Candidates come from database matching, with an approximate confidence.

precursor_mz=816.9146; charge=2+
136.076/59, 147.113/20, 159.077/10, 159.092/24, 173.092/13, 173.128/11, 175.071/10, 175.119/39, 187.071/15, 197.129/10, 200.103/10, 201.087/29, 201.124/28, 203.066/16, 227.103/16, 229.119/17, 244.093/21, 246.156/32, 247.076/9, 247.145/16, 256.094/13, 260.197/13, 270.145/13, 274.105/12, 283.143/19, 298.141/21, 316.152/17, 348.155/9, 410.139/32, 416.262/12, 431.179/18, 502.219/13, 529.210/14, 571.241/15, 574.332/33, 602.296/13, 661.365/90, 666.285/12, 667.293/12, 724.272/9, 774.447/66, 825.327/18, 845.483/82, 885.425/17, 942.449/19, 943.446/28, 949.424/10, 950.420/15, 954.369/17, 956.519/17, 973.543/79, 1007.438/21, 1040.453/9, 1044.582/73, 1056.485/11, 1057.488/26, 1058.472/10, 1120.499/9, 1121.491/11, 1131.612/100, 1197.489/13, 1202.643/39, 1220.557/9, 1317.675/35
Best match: N[Deamidated]SLN[Deamidated]ASAQAISGTGALR [secure]
Calculated mass: 1631.8115 Da; Precursor mass error: +1.9 ppm; Bond coverage: 12 of 16; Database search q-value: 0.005
Fragment ions: 159.077 = int. AS, 173.128 = int. SL-CO, 175.071 = a2, 175.119 = y1, 187.071 = int. N[Deamidated]A, 200.103 = int. AQ, 201.124 = int. SL, 203.066 = b2, 229.119 = int. LN[Deamidated], 256.094 = int. N[Deamidated]AS-H2O, 274.105 = int. N[Deamidated]AS, 298.141 = b3-H2O, 316.152 = b3, 416.262 = y4, 431.179 = b4, 502.219 = b5, 571.241 = b6-H2O, 574.332 = y6, 661.365 = y7, 774.447 = y8, 845.483 = y9, 956.519 = y10-NH3, 973.543 = y10, 1044.582 = y11, 1131.612 = y12, 1202.643 = y13, 1317.675 = y14

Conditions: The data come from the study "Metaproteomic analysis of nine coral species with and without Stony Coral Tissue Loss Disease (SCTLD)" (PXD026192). Digest: trypsin. Measured on Orbitrap Fusion Lumos.